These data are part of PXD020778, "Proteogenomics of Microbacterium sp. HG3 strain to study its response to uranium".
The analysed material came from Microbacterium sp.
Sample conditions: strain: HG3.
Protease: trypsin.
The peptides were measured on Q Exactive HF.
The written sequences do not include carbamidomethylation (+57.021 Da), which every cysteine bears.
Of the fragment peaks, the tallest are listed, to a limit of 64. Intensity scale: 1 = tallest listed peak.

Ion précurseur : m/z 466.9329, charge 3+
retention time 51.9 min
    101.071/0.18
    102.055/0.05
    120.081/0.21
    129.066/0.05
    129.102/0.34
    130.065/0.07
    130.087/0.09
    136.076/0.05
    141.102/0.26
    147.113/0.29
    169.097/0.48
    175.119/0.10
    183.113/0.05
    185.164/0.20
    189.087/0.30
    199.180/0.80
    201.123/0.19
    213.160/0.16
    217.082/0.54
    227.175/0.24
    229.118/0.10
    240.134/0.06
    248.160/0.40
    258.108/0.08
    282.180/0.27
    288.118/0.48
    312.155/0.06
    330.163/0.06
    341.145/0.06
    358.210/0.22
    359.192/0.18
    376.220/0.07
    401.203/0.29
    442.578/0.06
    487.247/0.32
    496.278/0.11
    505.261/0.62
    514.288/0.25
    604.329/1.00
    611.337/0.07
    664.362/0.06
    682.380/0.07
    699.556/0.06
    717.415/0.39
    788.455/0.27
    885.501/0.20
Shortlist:
#1 LLSEAPALVEQTK (prob. 0.99)
Intensity explained: 94%
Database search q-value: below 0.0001
Observed mass: 1397.777 Da
Fragment ions:
mz,ion
101.071,imm(Q)
102.055,imm(E)
129.102,y1-H2O
130.087,y1-NH3
141.102,internal AP-CO
147.113,y1
169.097,internal AP
183.113,internal LS-H2O
185.164,internal LV-CO
189.087,internal SE-CO
199.180,a2
201.123,internal LS
213.160,internal LV
217.082,internal SE
227.175,b2
229.118,internal VE
240.134,internal APA
248.160,y2
258.108,internal EQ
282.180,internal PAL
288.118,internal SEA
312.155,internal LSE-H2O
330.163,internal LSE
358.210,y3-H2O
359.192,y3-NH3
376.220,y3
401.203,internal LSEA
487.247,y4-H2O
496.278,b5-H2O
505.261,y4
514.288,b5
604.329,y5
611.337,b6
664.362,b7-H2O
682.380,b7
717.415,y6
788.455,y7
885.501,y8